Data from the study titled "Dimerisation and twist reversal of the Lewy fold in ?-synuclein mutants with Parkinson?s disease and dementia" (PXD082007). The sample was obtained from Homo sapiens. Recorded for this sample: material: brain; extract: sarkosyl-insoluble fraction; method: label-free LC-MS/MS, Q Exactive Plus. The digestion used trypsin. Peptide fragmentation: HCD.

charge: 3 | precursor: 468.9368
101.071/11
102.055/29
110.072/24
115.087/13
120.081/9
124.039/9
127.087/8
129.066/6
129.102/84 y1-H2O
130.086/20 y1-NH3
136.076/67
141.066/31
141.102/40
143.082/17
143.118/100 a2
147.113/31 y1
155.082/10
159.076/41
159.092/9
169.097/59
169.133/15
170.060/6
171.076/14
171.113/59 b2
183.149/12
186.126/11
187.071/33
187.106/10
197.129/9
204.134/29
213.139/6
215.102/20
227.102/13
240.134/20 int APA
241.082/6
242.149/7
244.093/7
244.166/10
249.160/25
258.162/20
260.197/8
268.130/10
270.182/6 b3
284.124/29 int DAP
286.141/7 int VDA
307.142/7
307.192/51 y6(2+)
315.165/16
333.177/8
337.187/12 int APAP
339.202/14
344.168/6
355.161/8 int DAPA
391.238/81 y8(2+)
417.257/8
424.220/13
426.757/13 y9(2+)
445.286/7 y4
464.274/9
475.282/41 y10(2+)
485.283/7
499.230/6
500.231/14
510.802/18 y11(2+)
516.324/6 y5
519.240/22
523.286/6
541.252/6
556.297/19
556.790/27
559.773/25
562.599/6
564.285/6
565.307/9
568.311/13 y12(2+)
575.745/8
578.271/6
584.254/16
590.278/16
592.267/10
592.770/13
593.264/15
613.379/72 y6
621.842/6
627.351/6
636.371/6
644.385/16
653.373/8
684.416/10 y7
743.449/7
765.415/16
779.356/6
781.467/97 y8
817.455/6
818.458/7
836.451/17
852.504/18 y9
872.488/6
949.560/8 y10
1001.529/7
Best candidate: GLVDAPAPAPAAARK 0.99
Formula: C62H105N19O18; Bond coverage: 11 of 14; Protein's organism: Homo sapiens